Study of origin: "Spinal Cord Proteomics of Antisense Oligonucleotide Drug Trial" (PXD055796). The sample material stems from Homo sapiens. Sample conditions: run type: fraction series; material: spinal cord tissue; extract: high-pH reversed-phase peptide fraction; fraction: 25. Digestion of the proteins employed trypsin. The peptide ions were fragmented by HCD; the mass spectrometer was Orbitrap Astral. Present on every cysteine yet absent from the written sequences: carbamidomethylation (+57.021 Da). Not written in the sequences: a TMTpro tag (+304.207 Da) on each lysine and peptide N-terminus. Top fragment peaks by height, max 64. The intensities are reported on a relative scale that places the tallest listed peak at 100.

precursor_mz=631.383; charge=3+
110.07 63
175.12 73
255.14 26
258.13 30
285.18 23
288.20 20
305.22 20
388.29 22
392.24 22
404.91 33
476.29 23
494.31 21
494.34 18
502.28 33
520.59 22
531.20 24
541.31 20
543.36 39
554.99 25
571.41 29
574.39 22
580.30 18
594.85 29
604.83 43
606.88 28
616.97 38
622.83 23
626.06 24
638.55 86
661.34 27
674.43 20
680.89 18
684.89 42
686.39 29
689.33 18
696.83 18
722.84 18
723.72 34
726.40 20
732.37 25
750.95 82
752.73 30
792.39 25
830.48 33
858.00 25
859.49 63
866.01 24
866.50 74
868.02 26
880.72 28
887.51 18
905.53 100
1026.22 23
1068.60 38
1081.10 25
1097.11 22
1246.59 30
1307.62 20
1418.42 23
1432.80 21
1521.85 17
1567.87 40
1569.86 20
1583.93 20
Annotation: 905.53 (y8), 750.95 (y10^2+), 175.12 (y1), 110.07 (immonium H), 543.36 (y5), 1068.60 (y9), 392.24 (b1), 494.31 (b3^2+), 305.22 (intact tag), 288.20 (y2)
Candidate sequences:
1) SKYPQHALALR, probability 0.98
Modifications: only the fixed ones | Elemental formula: C74[13C]14H144N20[15N]4O21 | Explained intensity: 24% | Residues whose order the peaks leave open: P4-H6, A7-A9